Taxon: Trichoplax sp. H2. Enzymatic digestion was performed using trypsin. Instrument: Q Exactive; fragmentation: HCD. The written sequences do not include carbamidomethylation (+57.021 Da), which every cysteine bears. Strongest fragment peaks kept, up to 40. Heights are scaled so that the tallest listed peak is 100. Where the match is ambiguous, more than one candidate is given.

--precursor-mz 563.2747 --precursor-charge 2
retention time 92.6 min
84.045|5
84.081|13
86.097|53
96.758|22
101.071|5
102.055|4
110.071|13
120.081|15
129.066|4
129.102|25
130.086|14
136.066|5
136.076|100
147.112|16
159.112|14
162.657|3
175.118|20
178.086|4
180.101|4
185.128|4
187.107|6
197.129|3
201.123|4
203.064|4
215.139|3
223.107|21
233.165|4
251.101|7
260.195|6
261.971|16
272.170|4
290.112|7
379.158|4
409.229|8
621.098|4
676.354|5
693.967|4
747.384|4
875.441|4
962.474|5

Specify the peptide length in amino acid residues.
Residues: 11.

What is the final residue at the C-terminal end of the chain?
Residue: lysine (K).

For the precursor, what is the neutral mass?
The expression (m/z − 1.00728) × 2 evaluates to 1124.535 Da.

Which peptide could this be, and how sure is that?
YSGAASVDDLK
Estimated probability: 0.99

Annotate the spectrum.
imm. K-NH3	84.081
imm. L/I	86.097
int. GA-CO	101.071
int. GA	129.066
y_1-H2O	129.102
y_1-NH3	130.086
imm. Y	136.076
y_1	147.112
int. SV-CO	159.112
int. SV	187.107
a_2	223.107
b_2	251.101
y_2	260.195
b_3-H2O	290.112
b_4	379.158
y_6	676.354
y_7	747.384
y_9	875.441
y_10	962.474

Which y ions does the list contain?
y1, y2, y6, y7, y9 and y10.

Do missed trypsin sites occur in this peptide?
There are none.

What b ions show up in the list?
b2 and b4.

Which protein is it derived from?
Protein disulfide-isomerase (TRIADDRAFT_63251, B3RSE4, Trichoplax adhaerens), residues 194 to 204.